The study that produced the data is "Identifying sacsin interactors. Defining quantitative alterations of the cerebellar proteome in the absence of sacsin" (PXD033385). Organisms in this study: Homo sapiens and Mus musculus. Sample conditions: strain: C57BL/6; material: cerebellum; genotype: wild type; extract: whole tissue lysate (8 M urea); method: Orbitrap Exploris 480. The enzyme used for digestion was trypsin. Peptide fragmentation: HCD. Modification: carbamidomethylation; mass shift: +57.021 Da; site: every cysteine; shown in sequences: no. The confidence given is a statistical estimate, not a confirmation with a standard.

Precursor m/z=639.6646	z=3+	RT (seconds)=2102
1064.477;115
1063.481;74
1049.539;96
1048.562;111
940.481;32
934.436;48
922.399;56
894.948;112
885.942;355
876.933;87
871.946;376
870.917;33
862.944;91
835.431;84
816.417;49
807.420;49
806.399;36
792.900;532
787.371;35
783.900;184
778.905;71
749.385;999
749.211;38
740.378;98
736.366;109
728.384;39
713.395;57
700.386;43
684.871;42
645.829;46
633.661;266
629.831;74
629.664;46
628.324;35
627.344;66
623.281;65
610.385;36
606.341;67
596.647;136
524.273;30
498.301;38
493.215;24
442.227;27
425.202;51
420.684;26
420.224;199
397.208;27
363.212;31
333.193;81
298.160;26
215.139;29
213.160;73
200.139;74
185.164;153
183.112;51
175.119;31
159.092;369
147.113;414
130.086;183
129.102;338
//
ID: ERELVVLRSENGDSWK
Assignment confidence: 0.90
PTMs: none
Theoretical neutral mass: 1915.9752 Da
Matched intensity: 68%
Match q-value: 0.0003
Neutral mass: 1915.972 Da
Residues whose order the peaks leave open: E3-V5, V6-R8, S9-E10, N11-D13
Fragment ions: {"147.113": "y1", "333.193": "y2", "420.224": "y3", "922.399": "y8", "645.829": "y11++", "816.417": "y14++", "596.647": "y15+++", "627.344": "b5", "498.301": "b8++", "606.341": "b10++", "749.385": "b13++", "792.900": "b14++", "885.942": "b15++", "129.102": "y1-H2O", "130.086": "y1-NH3", "807.420": "y14-H2O++", "740.378": "b13-H2O++", "783.900": "b14-H2O++", "876.933": "b15-H2O++", "633.661": "precursor-H2O+++", "185.164": "internal LV-CO", "213.160": "internal LV", "159.092": "imm W"}